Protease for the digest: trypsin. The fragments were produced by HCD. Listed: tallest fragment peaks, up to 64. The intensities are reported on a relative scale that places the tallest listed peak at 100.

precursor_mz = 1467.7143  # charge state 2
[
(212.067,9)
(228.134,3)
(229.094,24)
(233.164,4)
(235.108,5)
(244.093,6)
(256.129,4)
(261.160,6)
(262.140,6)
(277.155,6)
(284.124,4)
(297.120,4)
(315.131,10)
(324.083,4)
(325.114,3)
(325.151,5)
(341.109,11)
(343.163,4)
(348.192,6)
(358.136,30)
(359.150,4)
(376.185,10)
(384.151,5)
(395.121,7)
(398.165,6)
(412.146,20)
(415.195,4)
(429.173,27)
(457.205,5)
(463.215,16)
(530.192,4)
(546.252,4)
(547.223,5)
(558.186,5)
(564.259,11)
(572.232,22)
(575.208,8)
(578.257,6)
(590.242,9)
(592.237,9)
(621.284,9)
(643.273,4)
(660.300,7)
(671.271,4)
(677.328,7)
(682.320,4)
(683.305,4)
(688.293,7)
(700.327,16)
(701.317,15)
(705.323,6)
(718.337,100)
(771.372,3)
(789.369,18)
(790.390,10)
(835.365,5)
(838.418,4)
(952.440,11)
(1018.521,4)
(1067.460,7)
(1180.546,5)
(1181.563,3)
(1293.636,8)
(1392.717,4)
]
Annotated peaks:
212.07  b(2)-NH3
228.13  int. IN
229.09  b(2)
233.16  int. LF-CO
235.11  int. AY
244.09  int. NE
256.13  int. PGT
261.16  int. LF
262.14  y(2)
277.16  int. YL
297.12  int. NEA-H2O
315.13  int. NEA
341.11  b(3)-NH3
343.16  int. IND
348.19  int. AYL
358.14  b(3)
376.19  y(3)
412.15  b(4)-NH3
415.20  int. NDK(cam)
429.17  b(4)
457.21  int. PGTSN
463.22  y(4)
546.25  y(5)-H2O
564.26  y(5)
572.23  int. PGTSND
575.21  b(5)-NH3
578.26  int. NDK(cam)Y
592.24  b(5)
621.28  y(6)
677.33  a(6)
688.29  b(6)-NH3
700.33  y(7)-H2O
701.32  y(7)-NH3
705.32  b(6)
718.34  y(7)
771.37  y(8)-H2O
789.37  y(8)
835.37  b(7)-NH3
952.44  y(9)
1067.46  y(10)
1180.55  y(11)
1293.64  y(12)
1392.72  y(13)
Candidate peptides:
1) NNEAYLFINDK(cam)YVLLDYAPGTSNDK [toss-up, 60%]
2) NNEAYLFIND(cam)KYVLLDYAPGTSNDK [long shot, 10%]
Neutral mass: 2933.414 Da